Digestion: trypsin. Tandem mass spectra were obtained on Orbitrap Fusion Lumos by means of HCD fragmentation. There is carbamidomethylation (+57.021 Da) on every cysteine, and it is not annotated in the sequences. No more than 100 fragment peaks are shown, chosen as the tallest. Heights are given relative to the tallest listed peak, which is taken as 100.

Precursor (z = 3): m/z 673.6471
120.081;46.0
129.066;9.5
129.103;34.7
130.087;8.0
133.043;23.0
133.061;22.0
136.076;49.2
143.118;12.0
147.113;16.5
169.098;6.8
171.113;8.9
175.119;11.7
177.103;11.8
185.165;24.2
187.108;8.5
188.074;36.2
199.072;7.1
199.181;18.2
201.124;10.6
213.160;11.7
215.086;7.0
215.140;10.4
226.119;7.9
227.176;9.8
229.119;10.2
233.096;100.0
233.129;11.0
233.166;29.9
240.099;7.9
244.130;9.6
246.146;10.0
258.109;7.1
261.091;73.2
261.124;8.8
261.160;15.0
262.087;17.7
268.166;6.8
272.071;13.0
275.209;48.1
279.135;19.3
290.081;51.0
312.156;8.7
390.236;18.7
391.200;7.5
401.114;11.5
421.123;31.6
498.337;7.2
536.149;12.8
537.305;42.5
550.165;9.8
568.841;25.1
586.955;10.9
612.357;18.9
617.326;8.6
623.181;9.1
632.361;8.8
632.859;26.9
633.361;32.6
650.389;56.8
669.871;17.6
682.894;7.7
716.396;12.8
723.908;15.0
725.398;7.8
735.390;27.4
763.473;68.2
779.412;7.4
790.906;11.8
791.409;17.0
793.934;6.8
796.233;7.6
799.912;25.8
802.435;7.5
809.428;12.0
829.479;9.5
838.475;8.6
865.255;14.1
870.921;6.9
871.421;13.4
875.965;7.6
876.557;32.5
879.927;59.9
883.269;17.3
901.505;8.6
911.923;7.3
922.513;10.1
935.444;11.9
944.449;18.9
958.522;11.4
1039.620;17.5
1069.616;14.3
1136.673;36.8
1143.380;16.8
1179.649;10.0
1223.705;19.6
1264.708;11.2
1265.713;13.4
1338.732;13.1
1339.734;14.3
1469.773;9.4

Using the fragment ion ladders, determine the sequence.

The precursor m/z of 673.6471 at charge 3+ translates to a neutral mass of 2017.919 Da.

Start at 19.018 (water plus a proton) and follow the y series from the C-terminus:
y1 147.113: +128.095 = K
y2 275.209: +128.096 = K
y3 390.236: +115.027 = D
y4 537.305: +147.069 = F
y5 650.389: +113.084 = L/I
y6 763.473: +113.084 = L/I
y7 876.557: +113.084 = L/I
y8 1039.620: +163.063 = Y
y9 1136.673: +97.053 = P
y10 1223.705: +87.032 = S
y11 1338.732: +115.027 = D
y12 1469.773: +131.041 = M
Last y ion to MH+: 549.15 = a gap (residues unknown)

b ions in order from the N-terminus, measured from a proton (1.007):
b2 261.091: +260.084 = a gap consistent with E + M
b3 421.123: +160.032 = C(+57.02)
b4 550.165: +129.042 = E
b6 796.233: +246.068 = a gap consistent with D + M
b7 883.269: +87.036 = S
b9 1143.380: +260.111 = a gap consistent with L/I + M(+15.99), or P + Y

Result: [260.084]CEMDSPYLLLFDKK, incomplete where a mass is shown. L = Leu or Ile.

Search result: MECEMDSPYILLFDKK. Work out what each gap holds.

ME accounts for the 260.084 gap (calc. 260.083).
Calculated mass 2017.920 Da; observed 2017.919 Da.

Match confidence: 0.99
Explained peaks: y1 147.11 | y2 275.21 | y3 390.24 | y4 537.31 | y5 650.39 | y6 763.47 | y7 876.56 | y8 1039.62 | y9 1136.67 | y9^2 568.84 | y10 1223.71 | y10^2 612.36 | y11 1338.73 | y11^2 669.87 | y12 1469.77 | y12^2 735.39 | y13^2 799.91 | y14^2 879.93 | y14^3 586.96 | y15^2 944.45 | b2 261.09 | b3 421.12 | b4 550.17 | b6 796.23 | b7 883.27 | b9 1143.38 | y1-H2O 129.10 | y1-NH3 130.09 | y3-NH3^2 187.11 | y5-NH3 633.36 | y13-H2O^2 790.91 | y14-H2O^2 870.92 | y14-NH3^2 871.42 | y15-H2O^2 935.44 | b7-H2O 865.26 | a2 233.10 | internal IL-CO 199.18 | internal IL 227.18 | internal PY-CO 233.13 | internal LF-CO 233.17 | internal DK 244.13 | internal PY 261.12 | internal LF 261.16 | internal EC-CO 262.09 | internal EC-H2O 272.07 | internal EC 290.08 | internal FDK 391.20 | internal CEMD 536.15 | Imm-F 120.08 | Imm-C(cam) 133.04 | Imm-Y 136.08 | y13-H2O^2 iso1 791.41 | y11 iso1 1339.73